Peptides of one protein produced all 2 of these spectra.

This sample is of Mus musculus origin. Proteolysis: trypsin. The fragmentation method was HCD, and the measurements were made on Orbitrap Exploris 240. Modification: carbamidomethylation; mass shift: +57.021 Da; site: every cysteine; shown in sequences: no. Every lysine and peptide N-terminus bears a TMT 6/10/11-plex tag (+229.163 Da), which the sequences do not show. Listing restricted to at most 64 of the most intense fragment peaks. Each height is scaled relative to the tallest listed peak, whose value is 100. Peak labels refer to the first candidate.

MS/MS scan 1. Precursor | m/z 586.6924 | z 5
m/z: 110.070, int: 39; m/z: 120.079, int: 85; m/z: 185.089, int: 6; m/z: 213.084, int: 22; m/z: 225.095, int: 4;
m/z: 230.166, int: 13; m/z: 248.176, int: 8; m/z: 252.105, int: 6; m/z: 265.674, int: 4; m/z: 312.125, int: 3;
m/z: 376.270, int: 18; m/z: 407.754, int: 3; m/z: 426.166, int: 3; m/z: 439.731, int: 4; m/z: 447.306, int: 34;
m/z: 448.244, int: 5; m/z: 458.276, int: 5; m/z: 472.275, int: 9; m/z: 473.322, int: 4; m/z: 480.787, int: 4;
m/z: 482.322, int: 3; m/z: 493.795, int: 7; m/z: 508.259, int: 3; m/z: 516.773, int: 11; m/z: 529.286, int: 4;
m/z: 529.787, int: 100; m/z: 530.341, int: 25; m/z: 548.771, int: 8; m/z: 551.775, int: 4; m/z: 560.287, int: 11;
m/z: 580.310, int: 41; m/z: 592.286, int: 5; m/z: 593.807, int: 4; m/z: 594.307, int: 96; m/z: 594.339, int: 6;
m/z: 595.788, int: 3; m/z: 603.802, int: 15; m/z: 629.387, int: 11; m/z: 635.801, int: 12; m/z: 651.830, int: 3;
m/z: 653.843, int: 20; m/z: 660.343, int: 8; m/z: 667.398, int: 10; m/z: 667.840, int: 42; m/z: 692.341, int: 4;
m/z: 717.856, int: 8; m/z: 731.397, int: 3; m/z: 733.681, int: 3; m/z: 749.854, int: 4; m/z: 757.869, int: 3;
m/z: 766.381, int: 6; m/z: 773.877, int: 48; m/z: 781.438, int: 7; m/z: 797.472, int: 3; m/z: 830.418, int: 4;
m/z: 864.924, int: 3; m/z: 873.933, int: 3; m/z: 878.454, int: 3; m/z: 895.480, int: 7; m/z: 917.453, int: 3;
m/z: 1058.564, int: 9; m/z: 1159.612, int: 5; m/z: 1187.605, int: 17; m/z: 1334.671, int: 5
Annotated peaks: 376.27 -> y(1), 447.31 -> y(2), 594.34 -> y(3), 731.40 -> y(4), 548.77 -> y(7) 2+, 592.29 -> y(8) 2+, 635.80 -> y(9) 2+, 692.34 -> y(10) 2+, 749.85 -> y(11) 2+, 407.75 -> b(5) 2+, 472.28 -> b(6) 2+, 1058.56 -> b(7), 529.79 -> b(7) 2+, 1187.61 -> b(8), 594.31 -> b(8) 2+, 1334.67 -> b(9), 667.84 -> b(9) 2+, 773.88 -> b(11) 2+, 830.42 -> b(12) 2+, 873.93 -> b(13) 2+, 917.45 -> b(14) 2+, 733.68 -> b(17) 3+, 530.34 -> y(3)-CH4SO, 667.40 -> y(4)-CH4SO, 781.44 -> y(5)-CH4SO, 895.48 -> y(6)-CH4SO, 516.77 -> y(7)-CH4SO 2+, 560.29 -> y(8)-CH4SO 2+, 603.80 -> y(9)-CH4SO 2+, 660.34 -> y(10)-CH4SO 2+, 717.86 -> y(11)-CH4SO 2+, 482.32 -> b(2)-NH3, 629.39 -> b(3)-NH3, 797.47 -> b(5)-NH3, 864.92 -> b(13)-H2O 2+, 1159.61 -> a(8), 185.09 -> int PD-CO, 213.08 -> int PD, 225.10 -> int SH, 252.11 -> int HN, 312.13 -> int SSH, 426.17 -> int SSHN, 110.07 -> immonium H, 120.08 -> immonium F, 230.17 -> cleaved tag
Proposed sequence: LRFPAEDEFPDLSSHNNHM(ox)AK (confidence 99%)

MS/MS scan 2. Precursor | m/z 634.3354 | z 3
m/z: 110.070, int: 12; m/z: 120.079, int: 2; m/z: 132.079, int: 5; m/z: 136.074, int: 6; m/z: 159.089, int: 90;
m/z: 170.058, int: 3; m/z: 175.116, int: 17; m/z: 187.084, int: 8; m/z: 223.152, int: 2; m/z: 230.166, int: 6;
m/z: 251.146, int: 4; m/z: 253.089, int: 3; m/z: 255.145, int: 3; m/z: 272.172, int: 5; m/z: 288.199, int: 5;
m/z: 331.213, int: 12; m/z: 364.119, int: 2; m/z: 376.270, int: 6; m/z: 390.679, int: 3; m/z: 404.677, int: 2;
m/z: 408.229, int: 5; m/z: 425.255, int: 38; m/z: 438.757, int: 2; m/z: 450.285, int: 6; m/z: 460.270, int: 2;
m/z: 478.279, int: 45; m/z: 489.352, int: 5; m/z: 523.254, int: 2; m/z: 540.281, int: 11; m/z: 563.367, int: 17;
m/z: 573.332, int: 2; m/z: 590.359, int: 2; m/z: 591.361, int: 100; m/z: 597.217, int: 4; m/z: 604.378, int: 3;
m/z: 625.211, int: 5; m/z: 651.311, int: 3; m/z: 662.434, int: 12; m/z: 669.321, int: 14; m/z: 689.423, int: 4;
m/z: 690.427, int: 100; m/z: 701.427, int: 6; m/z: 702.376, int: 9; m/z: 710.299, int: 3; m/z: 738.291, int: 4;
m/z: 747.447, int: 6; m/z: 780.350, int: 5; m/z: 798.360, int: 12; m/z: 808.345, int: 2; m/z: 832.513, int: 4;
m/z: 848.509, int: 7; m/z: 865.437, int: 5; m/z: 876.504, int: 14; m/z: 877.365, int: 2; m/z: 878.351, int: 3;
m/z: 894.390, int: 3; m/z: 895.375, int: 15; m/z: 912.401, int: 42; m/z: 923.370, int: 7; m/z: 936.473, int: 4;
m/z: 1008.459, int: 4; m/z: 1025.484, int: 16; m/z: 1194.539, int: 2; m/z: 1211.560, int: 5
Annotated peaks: 175.12 -> y(1), 288.20 -> y(2), 425.26 -> y(3), 540.28 -> y(4), 669.32 -> y(5), 798.36 -> y(6), 912.40 -> y(7), 1025.48 -> y(8), 1211.56 -> y(9), 331.21 -> b(1), 478.28 -> b(2), 591.36 -> b(3), 690.43 -> b(4), 876.50 -> b(5), 408.23 -> y(3)-NH3, 523.25 -> y(4)-NH3, 651.31 -> y(5)-H2O, 780.35 -> y(6)-H2O, 390.68 -> y(6)-H2O 2+, 894.39 -> y(7)-H2O, 895.38 -> y(7)-NH3, 1008.46 -> y(8)-NH3, 1194.54 -> y(9)-NH3, 460.27 -> b(2)-H2O, 450.29 -> a(2), 563.37 -> a(3), 662.43 -> a(4), 848.51 -> a(5), 223.15 -> int HL-CO, 251.15 -> int HL, 253.09 -> int DH, 110.07 -> immonium H, 120.08 -> immonium F, 159.09 -> immonium W, 230.17 -> cleaved tag
Proposed sequence: TFLVWINEEDHLR (confidence 99%)

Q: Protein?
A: Creatine kinase B-type (Ckb, Q04447).

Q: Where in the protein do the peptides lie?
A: LRFPAEDEFPDLSSHNNHMAK (12-32), TFLVWINEEDHLR (224-236).

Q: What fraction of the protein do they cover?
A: They cover 34 of 381 residues (9%).